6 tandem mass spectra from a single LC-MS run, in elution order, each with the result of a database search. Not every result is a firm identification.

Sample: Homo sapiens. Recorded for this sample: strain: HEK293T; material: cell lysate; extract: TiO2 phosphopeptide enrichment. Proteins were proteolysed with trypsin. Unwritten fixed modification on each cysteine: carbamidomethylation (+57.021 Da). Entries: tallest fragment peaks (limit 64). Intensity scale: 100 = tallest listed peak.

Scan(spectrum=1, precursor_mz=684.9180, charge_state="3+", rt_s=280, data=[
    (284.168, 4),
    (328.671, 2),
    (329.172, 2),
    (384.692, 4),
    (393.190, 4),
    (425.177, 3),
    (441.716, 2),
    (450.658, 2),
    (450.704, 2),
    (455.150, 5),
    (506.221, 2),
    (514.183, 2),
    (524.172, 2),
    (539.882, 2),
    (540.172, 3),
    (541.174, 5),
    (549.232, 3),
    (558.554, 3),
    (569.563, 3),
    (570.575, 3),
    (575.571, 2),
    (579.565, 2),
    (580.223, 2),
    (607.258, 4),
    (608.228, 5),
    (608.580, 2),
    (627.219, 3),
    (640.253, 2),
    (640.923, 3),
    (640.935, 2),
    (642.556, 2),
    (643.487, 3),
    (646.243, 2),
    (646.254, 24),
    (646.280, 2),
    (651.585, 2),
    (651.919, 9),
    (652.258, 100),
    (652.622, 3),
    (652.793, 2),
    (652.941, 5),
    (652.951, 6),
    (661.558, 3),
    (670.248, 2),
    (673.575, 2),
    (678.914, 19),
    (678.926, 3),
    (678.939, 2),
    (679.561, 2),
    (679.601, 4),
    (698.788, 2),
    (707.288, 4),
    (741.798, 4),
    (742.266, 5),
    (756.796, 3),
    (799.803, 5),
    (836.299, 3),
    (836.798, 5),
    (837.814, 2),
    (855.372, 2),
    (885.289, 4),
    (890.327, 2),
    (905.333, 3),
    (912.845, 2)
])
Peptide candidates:
1) DDSHSAEDS(+79.97)EDEKEDHK | 90%
Calculated monoisotopic mass: 2051.7229 Da; Organism: Homo sapiens; Order not shown by the fragments: S3-H4, S5-E7, D8-E10, K13-D15, H16-K17
Ions assigned: y2 at 284.168, y5^2 at 328.671, y6^2 at 393.190, y7^2 at 450.704, y13^2 at 799.803, y15^3 at 608.228, b4 at 455.150, b7 at 742.266, b15^2 at 885.289, y8-H2O^2 at 506.221, y10-H3PO4^2 at 607.258, y12-H3PO4^2 at 707.288, b5-H2O at 524.172, b15-H3PO4^2 at 836.299, precursor-H3PO4^3 at 652.258, precursor-H2O^3 at 678.914, internal HSAE at 425.177, b15-H3PO4^2 isotope at 836.798

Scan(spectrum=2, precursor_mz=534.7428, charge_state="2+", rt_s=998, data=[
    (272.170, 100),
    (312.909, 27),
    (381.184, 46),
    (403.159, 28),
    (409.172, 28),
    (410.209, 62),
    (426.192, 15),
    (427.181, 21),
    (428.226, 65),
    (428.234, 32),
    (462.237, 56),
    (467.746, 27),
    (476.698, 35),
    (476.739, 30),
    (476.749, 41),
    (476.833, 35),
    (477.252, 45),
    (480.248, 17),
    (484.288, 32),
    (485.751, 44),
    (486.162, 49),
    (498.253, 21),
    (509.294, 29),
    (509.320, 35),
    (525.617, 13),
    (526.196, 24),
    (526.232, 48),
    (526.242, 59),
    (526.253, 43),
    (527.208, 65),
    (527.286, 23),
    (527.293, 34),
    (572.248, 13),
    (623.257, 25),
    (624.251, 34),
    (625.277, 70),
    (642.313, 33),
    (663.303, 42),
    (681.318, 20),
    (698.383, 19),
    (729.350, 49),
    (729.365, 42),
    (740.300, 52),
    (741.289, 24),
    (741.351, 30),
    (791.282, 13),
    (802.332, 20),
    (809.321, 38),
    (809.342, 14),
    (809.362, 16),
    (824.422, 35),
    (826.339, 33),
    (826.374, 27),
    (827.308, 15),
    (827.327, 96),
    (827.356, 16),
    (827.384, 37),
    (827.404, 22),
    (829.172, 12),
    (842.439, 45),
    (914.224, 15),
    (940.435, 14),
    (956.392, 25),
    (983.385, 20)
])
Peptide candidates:
1) QLSDVSS(+79.97)PR | 90%
2) QLSDVS(+79.97)SPR | 5%
Calculated monoisotopic mass: 1067.4649 Da; Organism: Homo sapiens; Order not shown by the fragments: Q1-L2, S6-S7, P8-R9
Ions assigned (first sequence): y2 at 272.170, y4 at 526.196, y5 at 625.277, y6 at 740.300, y7 at 827.327, y4-H3PO4 at 428.226, y5-H3PO4 at 527.293, y6-H3PO4 at 642.313, y7-H3PO4 at 729.350, y7-H2O at 809.321, y8-H3PO4 at 842.439, b4-H2O at 426.192, b4-NH3 at 427.181, b5-NH3 at 526.253, precursor-H3PO4^2 at 485.751, precursor-NH3^2 at 526.232

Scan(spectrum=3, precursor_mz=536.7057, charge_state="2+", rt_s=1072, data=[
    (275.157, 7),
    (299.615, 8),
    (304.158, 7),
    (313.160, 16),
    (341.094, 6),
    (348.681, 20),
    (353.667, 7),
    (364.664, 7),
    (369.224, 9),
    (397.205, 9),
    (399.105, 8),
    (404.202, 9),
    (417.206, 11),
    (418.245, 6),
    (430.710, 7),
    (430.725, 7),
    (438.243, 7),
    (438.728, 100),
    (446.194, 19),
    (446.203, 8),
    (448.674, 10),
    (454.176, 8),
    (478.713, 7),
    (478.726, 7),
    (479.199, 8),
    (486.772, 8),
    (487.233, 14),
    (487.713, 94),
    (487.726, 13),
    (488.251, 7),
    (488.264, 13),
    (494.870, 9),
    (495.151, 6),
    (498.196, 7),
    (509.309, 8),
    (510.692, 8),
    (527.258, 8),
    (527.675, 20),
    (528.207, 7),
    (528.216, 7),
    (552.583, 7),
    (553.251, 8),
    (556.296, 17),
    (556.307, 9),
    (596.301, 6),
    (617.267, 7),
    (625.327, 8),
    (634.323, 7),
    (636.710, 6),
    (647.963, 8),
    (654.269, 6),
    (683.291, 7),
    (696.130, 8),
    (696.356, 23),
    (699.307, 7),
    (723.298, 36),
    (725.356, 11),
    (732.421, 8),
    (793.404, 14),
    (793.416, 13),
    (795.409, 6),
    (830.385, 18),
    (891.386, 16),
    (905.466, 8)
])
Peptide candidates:
1) T(+79.97)PAS(+79.97)PHFR | 99%
Calculated monoisotopic mass: 1071.3940 Da; Organism: Homo sapiens; Order not shown by the fragments: P2-A3, P5-R8
Ions assigned: y4 at 556.296, y5 at 723.298, y7 at 891.386, y7^2 at 446.194, y5-H3PO4 at 625.327, y5-H3PO4^2 at 313.160, y6-H3PO4 at 696.356, y6-H3PO4^2 at 348.681, y7-H3PO4 at 793.416, y7-H3PO4^2 at 397.205, precursor-H3PO4^2 at 487.713

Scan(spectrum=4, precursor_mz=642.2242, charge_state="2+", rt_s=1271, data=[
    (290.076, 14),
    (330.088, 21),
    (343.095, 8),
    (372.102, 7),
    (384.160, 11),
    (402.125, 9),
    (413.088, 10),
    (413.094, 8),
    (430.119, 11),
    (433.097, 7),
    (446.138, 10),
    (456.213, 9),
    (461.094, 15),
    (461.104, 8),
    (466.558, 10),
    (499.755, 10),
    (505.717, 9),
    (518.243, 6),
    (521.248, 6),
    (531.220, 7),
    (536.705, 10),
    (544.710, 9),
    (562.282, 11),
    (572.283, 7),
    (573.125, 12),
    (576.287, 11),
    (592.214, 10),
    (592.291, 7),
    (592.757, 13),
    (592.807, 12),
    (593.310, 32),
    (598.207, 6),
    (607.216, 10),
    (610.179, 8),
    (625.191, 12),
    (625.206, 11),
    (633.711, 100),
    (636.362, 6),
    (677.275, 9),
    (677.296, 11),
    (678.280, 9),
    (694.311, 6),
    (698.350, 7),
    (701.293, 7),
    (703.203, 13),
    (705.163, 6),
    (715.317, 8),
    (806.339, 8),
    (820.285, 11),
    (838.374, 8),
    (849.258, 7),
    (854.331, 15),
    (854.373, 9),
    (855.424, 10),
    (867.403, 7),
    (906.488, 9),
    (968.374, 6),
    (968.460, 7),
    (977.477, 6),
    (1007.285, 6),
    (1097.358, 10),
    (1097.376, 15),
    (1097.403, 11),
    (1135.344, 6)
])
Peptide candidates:
1) WY(+79.97)CQMCQK | 99%
Calculated monoisotopic mass: 1282.4334 Da; Organism: Homo sapiens; Order not shown by the fragments: Q4-M5, C6-K8
Ions assigned: y5 at 694.311, y6 at 854.331, y7 at 1097.358, b2 at 430.119, b5 at 849.258, y5-NH3 at 677.275, a2 at 402.125, precursor-NH3^2 at 633.711

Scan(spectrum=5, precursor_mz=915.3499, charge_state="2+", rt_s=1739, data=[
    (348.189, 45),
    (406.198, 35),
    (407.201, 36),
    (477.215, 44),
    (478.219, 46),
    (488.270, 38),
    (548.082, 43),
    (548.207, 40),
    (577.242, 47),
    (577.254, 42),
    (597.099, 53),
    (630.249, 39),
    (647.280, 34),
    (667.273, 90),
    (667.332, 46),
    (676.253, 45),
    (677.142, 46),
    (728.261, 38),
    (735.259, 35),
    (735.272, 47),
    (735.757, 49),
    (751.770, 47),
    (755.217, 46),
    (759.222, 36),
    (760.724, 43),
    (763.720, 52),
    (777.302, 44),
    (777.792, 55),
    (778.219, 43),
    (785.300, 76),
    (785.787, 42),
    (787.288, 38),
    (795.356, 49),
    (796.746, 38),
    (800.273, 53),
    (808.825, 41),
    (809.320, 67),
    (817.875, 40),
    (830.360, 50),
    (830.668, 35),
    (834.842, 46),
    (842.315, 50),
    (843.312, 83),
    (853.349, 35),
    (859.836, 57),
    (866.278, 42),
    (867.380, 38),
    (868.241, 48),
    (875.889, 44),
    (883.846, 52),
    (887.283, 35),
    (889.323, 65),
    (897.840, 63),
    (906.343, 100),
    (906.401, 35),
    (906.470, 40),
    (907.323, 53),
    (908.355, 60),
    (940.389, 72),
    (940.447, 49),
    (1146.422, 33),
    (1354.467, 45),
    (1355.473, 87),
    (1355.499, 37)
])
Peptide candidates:
1) FNVDGNY(+79.97)CLTCGSDK | 90%
Calculated monoisotopic mass: 1828.6798 Da; Organism: Homo sapiens; Order not shown by the fragments: F1-V3, D4-N6, C8-L9, T10-C11, G12-K15
Ions assigned: y4 at 406.198, y6 at 667.273, y8 at 940.389, y12^2 at 735.259, b6 at 647.280, b6-NH3 at 630.249, precursor-H2O^2 at 906.343, y12^2 isotope at 735.757

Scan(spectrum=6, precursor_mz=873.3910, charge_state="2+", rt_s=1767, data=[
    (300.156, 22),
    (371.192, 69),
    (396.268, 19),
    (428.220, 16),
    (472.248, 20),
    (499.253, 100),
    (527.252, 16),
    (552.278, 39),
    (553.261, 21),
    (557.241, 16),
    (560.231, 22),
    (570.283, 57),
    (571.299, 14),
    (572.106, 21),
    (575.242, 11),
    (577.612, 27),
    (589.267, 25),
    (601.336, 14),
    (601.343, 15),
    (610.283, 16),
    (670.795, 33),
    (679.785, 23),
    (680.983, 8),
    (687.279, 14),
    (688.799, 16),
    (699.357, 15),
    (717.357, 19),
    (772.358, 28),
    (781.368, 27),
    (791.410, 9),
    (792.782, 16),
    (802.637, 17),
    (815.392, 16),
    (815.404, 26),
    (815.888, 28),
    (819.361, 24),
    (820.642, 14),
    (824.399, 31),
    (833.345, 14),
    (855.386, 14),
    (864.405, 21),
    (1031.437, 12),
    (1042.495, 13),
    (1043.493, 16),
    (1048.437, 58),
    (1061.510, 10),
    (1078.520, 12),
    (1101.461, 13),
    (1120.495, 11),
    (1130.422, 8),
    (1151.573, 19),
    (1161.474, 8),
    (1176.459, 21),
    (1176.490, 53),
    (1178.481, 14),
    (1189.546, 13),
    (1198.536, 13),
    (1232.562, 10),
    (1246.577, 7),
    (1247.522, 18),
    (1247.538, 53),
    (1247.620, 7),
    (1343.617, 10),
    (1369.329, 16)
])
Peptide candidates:
1) ADALQAGASQFETS(+79.97)AAK | 65%
2) ADALQAGASQFET(+79.97)SAAK | 25%
Ions assigned (first sequence): y5 at 557.241, y7 at 833.345, y9 at 1048.437, y10^2 at 560.231, y11 at 1176.490, y12 at 1247.538, b4 at 371.192, b5 at 499.253, b6 at 570.283, b12 at 1189.546, y10-H2O at 1101.461, y11-H3PO4 at 1078.520, y13-NH3^2 at 679.785, b6-H2O at 552.278, b6-NH3 at 553.261, b7-NH3 at 610.283, b11-H2O at 1042.495, b11-NH3 at 1043.493, precursor-H3PO4^2 at 824.399, internal DAL at 300.156